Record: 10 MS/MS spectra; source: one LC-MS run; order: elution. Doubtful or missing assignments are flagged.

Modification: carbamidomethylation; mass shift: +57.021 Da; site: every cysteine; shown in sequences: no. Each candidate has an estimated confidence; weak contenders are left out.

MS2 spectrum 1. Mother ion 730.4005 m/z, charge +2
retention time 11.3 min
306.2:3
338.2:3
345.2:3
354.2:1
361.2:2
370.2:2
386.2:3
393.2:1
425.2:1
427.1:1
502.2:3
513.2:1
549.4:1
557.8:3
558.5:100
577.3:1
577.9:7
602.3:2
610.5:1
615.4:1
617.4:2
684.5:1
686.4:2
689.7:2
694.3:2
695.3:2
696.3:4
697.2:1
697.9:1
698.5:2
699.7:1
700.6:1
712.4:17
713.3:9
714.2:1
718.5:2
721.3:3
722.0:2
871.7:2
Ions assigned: nothing assigned
Candidates, best first: unidentified

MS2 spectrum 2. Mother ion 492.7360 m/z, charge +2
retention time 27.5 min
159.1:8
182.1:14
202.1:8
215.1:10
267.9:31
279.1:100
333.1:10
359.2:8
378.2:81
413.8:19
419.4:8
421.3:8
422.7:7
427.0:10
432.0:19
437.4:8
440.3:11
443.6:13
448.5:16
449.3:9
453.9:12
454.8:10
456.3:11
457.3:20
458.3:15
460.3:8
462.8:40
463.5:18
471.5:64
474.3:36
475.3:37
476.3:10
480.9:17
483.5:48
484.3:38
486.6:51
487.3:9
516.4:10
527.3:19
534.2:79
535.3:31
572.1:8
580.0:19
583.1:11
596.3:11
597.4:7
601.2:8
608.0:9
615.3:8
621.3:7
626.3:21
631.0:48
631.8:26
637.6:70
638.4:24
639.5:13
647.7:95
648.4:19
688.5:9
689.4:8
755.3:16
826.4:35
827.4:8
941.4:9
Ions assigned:
b2 159.1
a3 202.1
b4 359.2
y6++ 378.2
y7++ 413.8
y8++ 449.3
precursor-H2O++ 483.5
y4 527.3
y5 626.3
y6 755.3
y7 826.4
y7 13C 827.4
Candidates, best first:
- SAAEVEEHL	95%
Cleavages seen: 5 of 8

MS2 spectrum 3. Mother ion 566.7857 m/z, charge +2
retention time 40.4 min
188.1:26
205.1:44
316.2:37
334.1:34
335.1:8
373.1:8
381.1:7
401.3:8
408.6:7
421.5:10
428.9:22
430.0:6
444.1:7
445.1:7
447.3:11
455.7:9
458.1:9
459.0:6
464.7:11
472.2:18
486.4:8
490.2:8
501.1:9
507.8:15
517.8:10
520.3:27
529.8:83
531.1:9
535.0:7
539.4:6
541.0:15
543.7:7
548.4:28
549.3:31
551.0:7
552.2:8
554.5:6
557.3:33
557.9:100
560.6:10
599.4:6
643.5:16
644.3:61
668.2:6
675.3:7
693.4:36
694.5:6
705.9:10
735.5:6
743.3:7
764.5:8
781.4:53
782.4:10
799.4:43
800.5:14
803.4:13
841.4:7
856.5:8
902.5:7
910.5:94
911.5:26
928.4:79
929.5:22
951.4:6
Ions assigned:
y1-NH3 188.1
y1 205.1
y2-H2O 316.2
y2 334.1
y3 447.3
b4 458.1
b8++ 464.7
precursor-H2O++ 557.9
b6-H2O 668.2
y5 675.3
b7-H2O 781.4
b7 799.4
b7 13C 800.5
y6 803.4
y7 902.5
b8-H2O 910.5
b8 928.4
b8 13C 929.5
Candidates, best first:
- ETVKNNIEW	98%
Cleavages seen: 6 of 8

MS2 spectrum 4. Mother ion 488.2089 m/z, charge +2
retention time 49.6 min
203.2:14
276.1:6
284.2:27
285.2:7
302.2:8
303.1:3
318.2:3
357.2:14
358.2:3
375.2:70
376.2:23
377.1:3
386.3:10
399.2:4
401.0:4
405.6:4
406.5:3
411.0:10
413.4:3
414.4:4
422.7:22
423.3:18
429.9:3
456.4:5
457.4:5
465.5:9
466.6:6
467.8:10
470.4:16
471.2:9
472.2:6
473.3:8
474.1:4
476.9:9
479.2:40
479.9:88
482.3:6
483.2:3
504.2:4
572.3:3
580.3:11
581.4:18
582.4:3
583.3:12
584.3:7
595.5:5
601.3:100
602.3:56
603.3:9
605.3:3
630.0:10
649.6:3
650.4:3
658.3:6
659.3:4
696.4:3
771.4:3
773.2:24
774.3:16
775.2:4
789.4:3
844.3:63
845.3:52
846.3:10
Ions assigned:
y2 203.2
b2 276.1
y3 318.2
b3-H2O or y4-H2O 357.2
b3 or y4 375.2
precursor-H2O++ 479.2
y5 504.2
y6-H2O or b5-H2O 583.3
y6 601.3
b6 658.3
b7 773.2
b8 844.3
Candidates, best first:
- DCVPEGDAL	98%
Cleavages seen: 6 of 8

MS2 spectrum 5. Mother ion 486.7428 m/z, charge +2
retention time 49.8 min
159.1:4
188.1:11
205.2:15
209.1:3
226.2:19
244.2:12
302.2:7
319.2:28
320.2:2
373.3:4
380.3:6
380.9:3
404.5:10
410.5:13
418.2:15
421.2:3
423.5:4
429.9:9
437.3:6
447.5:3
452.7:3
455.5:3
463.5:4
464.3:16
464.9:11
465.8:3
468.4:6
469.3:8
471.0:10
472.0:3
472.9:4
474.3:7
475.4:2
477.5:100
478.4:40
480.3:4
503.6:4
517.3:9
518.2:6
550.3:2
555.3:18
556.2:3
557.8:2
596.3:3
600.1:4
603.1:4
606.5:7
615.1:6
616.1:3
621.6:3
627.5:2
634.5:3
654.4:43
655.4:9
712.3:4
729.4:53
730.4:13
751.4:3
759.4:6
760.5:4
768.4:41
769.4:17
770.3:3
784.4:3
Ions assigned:
Imm-W 159.1
y1-NH3 188.1
y1 205.2
b2-H2O 226.2
b2 244.2
y2-NH3 302.2
y2 319.2
y3 418.2
precursor-H2O++ 477.5
y4 517.3
b5 555.3
b5 13C 556.2
b6 654.4
b6 13C 655.4
y6 729.4
y6 13C 730.4
b7-NH3 751.4
b7 768.4
b7 13C 769.4
Candidates, best first:
- DKPDVVNW	95%
Cleavages seen: 5 of 7

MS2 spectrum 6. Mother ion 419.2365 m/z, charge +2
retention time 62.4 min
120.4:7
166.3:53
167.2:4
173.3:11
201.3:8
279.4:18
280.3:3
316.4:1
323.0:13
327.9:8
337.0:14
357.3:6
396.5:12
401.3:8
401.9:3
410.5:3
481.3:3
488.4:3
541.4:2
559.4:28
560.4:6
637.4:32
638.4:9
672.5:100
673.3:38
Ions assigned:
y1 166.3
a2 173.3
b2 201.3
y2 279.4
b6-H2O++ 327.9
b6++ 337.0
b3 357.3
precursor-H2O++ 410.5
y4 481.3
b4 488.4
b5-H2O 541.4
b5 559.4
b5 13C 560.4
y5 637.4
y5 13C 638.4
b6 672.5
b6 13C 673.3
Candidates, best first:
- TVRMALF	90%
Cleavages seen: 5 of 6

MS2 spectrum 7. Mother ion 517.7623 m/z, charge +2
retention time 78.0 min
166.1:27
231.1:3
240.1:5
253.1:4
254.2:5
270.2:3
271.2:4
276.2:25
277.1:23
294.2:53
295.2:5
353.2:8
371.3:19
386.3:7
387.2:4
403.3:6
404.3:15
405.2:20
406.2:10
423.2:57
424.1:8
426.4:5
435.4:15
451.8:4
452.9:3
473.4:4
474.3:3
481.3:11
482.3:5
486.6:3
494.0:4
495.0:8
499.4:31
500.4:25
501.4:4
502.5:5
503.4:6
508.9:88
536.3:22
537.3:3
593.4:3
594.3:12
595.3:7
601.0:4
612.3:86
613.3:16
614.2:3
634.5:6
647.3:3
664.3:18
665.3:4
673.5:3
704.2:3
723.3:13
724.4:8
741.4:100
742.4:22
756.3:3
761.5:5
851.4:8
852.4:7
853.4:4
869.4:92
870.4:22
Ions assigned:
y1 166.1
y2-H2O 276.2
y2 294.2
b3-H2O 353.2
b3 371.3
y3-H2O 405.2
y3 423.2
y3 13C 424.1
b4-H2O 481.3
b4 499.4
precursor-H2O++ 508.9
y4 536.3
y4 13C 537.3
b5-H2O 594.3
b5 612.3
b5 13C 613.3
y5-NH3 647.3
y5 664.3
y5 13C 665.3
b6-H2O 723.3
b6 741.4
b6 13C 742.4
b7-H2O 851.4
b7 869.4
b7 13C 870.4
Candidates, best first:
- ELQQLEQF	98%
Cleavages seen: 5 of 7

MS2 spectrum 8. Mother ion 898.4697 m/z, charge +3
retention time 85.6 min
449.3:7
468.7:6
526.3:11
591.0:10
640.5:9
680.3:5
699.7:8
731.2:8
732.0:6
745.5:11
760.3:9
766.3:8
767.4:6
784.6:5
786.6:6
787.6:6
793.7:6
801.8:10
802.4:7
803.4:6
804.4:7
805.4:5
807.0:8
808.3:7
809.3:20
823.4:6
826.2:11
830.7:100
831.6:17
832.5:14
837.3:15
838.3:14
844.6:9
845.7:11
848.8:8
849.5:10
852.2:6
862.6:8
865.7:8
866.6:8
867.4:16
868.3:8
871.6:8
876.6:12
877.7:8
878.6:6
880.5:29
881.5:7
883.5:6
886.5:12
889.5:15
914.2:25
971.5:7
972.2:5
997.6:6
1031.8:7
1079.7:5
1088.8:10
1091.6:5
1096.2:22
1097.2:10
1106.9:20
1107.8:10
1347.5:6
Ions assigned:
b9++ 526.3
b10++ 591.0
b11++ 640.5
b13++ 745.5
b14++ 801.8
b22+++ 809.3
b15++ 845.7
y8 867.4
y8 13C 868.3
b16++ 914.2
y10 1091.6
Candidates, best first:
- RVNVRPVDDEVPILSHPTGTLESY	90%
Cleavages seen: 8 of 23

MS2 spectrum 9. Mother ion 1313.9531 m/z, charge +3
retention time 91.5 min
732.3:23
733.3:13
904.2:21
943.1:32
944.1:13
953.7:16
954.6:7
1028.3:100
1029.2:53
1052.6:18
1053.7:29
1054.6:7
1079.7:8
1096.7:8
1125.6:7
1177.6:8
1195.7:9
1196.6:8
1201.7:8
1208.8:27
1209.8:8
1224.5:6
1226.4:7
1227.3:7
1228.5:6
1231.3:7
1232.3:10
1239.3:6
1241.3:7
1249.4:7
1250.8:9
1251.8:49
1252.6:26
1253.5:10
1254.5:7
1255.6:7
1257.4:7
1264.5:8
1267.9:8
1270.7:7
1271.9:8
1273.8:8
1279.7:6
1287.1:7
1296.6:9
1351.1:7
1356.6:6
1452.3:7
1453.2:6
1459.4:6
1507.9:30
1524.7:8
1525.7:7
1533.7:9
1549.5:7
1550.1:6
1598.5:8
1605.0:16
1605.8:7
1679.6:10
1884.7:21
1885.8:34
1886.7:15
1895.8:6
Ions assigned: nothing assigned
Candidates, best first: no reliable match

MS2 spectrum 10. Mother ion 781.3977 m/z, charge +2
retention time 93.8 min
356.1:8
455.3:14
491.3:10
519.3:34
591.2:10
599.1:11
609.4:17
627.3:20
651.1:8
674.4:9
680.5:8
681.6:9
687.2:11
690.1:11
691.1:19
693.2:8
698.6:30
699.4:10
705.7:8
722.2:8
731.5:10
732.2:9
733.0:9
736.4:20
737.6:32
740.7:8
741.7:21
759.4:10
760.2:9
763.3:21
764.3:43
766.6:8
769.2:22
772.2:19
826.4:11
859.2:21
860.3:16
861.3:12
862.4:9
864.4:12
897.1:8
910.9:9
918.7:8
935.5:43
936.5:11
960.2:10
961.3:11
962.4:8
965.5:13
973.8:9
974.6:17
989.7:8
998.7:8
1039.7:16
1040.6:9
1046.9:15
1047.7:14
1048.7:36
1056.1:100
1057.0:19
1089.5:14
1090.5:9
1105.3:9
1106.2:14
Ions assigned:
b6-H2O 609.4
b6 627.3
y7 736.4
b8 826.4
y8 864.4
y9 935.5
y9 13C 936.5
Candidates, best first:
- SIPETVAQGSGQQLF	50%
- something else	50%

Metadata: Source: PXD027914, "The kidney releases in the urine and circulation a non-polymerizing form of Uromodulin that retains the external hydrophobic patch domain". Sample species: Homo sapiens. The proteins underwent chymotrypsin digestion. These are CID spectra. Fragment masses are of low resolution, good to about 0.5 m/z.